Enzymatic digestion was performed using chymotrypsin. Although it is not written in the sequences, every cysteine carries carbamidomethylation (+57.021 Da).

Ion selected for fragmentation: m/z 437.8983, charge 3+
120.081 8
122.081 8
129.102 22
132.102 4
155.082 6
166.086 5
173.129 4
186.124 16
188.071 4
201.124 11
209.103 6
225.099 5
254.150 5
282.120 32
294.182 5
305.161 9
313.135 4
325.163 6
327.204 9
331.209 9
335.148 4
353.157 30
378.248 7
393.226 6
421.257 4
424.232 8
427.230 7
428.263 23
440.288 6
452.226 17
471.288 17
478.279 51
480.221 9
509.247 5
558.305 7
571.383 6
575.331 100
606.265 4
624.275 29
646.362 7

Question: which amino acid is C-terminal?
Phenylalanine [F].

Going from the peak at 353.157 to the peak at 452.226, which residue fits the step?
The difference is 99.069, which corresponds to valine (V), residue mass 99.068.

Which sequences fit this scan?
#1 SGHAVGDIPGVRF (confidence 99%)

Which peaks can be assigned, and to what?
575.331 = y5, 478.279 = y4, 282.120 = b3, 353.157 = b4, 624.275 = b7, 452.226 = b5, 305.161 = y2-NH3, 120.081 = immonium F, 424.232 = a5, 558.305 = y5-NH3, 325.163 = a4, 155.082 = internal-PG, 209.103 = internal-HA, 509.247 = b6, 166.086 = y1, 254.150 = internal-PGV, 421.257 = y3, 606.265 = b7-H2O, 335.148 = b4-H2O

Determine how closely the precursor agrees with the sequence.
The m/z calculates to 437.8983, so the error is 0.0 ppm.